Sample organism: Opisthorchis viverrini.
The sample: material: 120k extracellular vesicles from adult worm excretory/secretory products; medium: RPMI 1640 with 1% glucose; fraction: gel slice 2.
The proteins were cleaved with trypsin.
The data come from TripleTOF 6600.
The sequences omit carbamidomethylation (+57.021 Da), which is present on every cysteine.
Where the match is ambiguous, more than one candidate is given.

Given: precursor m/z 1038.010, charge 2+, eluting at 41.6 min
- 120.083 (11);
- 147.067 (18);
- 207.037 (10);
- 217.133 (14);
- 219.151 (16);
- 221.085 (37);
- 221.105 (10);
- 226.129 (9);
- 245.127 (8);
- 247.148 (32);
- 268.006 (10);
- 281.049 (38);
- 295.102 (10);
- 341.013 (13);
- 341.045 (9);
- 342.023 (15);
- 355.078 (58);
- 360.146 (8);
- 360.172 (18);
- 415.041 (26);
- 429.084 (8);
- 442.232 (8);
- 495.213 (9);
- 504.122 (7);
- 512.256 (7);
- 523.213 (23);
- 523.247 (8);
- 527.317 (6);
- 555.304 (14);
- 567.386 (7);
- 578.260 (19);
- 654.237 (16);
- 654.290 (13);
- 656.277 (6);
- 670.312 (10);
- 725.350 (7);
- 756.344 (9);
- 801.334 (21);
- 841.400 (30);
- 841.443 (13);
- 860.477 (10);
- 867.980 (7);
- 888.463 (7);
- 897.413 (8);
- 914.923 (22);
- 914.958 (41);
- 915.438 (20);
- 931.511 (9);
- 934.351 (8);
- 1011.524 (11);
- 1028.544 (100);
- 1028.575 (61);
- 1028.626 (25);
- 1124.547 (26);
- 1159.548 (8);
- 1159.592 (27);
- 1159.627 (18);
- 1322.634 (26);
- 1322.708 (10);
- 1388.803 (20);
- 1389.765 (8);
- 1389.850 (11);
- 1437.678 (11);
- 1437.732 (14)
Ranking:
  FVFPFDYMPAENMLVVR | 99%
Molecular formula: C99H143N21O24S2; Intensity explained: 31%; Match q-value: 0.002
Peak assignments: [(120.083, "F immonium"), (219.151, "a2"), (247.148, "b2"), (523.213, "int. PFDY"), (841.400, "y14²⁺"), (860.477, "y7"), (914.958, "y15²⁺"), (931.511, "y8"), (1011.524, "y9-NH3"), (1028.544, "y9"), (1159.592, "y10"), (1322.634, "y11"), (1437.678, "y12")]